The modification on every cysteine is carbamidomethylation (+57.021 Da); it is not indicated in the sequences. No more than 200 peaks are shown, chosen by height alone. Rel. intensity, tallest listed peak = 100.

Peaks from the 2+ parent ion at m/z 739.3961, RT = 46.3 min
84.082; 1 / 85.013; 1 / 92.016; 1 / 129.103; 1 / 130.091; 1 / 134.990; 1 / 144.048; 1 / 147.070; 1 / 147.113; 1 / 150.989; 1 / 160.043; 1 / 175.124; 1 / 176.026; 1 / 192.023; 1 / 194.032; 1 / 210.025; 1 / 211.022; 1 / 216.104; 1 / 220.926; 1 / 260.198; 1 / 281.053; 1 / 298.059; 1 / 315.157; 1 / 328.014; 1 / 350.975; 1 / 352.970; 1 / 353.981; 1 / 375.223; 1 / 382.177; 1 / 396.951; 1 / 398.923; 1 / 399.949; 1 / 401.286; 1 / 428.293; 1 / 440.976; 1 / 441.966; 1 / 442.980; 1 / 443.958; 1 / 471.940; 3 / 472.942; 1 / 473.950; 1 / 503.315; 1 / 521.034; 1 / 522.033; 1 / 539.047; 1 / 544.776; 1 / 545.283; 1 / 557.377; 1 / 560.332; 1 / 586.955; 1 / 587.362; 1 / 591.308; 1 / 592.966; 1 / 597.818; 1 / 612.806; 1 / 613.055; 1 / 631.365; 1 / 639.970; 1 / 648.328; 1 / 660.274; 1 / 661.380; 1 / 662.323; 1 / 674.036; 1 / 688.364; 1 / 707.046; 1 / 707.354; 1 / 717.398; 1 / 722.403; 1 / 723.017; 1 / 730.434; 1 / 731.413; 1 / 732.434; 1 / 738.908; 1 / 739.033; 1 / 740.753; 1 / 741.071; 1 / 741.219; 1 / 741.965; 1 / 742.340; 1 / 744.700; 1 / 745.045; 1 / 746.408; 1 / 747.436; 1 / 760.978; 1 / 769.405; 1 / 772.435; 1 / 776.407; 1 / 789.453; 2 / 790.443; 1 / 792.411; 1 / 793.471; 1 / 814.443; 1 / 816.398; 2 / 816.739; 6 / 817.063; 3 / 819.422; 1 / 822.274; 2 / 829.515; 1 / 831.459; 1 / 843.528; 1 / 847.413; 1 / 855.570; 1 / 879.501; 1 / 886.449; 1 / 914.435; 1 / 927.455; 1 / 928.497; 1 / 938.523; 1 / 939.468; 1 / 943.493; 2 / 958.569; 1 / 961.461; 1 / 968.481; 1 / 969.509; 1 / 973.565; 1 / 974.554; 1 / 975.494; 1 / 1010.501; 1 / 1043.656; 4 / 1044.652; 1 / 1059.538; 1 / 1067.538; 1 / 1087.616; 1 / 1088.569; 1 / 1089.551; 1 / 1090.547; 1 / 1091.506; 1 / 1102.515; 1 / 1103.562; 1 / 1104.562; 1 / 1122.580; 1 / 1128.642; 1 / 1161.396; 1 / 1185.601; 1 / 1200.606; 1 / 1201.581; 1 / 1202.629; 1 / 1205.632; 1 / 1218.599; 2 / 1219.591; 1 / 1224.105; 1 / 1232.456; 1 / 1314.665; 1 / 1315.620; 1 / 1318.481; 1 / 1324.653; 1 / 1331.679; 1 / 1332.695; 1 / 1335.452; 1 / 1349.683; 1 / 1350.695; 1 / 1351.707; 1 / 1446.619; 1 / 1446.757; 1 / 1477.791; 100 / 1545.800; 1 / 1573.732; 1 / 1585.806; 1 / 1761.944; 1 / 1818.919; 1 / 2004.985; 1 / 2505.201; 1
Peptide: KFDEEVVQKDIK (prob. 0.60)
Interpreted peaks:
| m/z | ion |
|---|---|
| 147.11 | y1 |
| 260.20 | y2 |
| 375.22 | y3 |
| 503.32 | y4 |
| 631.37 | y5 |
| 730.43 | y6 |
| 829.52 | y7 |
| 958.57 | y8 |
| 1087.62 | y9 |
| 1202.63 | y10 |
| 1349.68 | y11 |
| 847.41 | b7 |
| 975.49 | b8 |
| 1103.56 | b9 |
| 1218.60 | b10 |
| 1331.68 | b11 |
| 129.10 | y1-H2O |
| 1185.60 | y10-NH3 |
| 1200.61 | b10-H2O |
| 1201.58 | b10-NH3 |
| 1314.67 | b11-NH3 |
| 819.42 | a7 |
| 1477.79 | precursor |
| 84.08 | immonium K-NH3 |
| 1104.56 | b9 M+1 |
| 1350.70 | y11 M+1 |

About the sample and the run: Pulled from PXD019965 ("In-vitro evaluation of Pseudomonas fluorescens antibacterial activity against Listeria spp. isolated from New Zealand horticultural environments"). Sample source (organism): Pseudomonas fluorescens. Recorded for this sample: material: cells; medium: BHI broth; time: 24 h growth; extract: whole-cell lysate, tryptic digest. The proteins underwent trypsin digestion. For these measurements the instrument was TripleTOF 6600.